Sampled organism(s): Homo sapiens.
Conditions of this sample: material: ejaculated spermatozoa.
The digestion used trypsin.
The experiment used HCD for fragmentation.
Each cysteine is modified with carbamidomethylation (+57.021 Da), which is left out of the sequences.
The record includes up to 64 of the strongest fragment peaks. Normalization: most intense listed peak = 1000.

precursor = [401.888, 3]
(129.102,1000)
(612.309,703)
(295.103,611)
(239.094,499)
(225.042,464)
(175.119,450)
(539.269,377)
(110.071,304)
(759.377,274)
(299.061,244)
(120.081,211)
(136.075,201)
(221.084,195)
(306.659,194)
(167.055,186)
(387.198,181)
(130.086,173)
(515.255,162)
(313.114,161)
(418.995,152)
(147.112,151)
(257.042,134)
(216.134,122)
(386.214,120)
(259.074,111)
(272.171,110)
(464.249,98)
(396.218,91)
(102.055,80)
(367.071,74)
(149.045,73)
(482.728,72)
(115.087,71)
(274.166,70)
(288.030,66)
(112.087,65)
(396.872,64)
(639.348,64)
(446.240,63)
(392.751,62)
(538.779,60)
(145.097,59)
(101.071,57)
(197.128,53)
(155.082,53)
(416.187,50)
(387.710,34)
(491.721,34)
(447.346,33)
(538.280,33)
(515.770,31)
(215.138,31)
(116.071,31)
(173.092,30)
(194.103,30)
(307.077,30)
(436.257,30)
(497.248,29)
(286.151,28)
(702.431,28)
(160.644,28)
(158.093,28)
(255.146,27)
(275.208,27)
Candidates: {"KTSKFPENPR": 0.99}
Modified residues: none | Elemental formula: C53H86N16O16 | Explained intensity: 28% | Backbone bonds with an ion: 7 of 9 | Observed mass: 1202.642 Da
Peak labels: y1 175.119 | y2 272.171 | y3 386.214 | y4 515.255 | y5 612.309 | y5^2+ 306.659 | y6 759.377 | y9^2+ 538.280 | y1-NH3 158.093 | y2-NH3 255.146 | y4-H2O 497.248 | int. TSKF 464.249 | E immonium 102.055 | R-NH3 immonium 112.087 | F immonium 120.081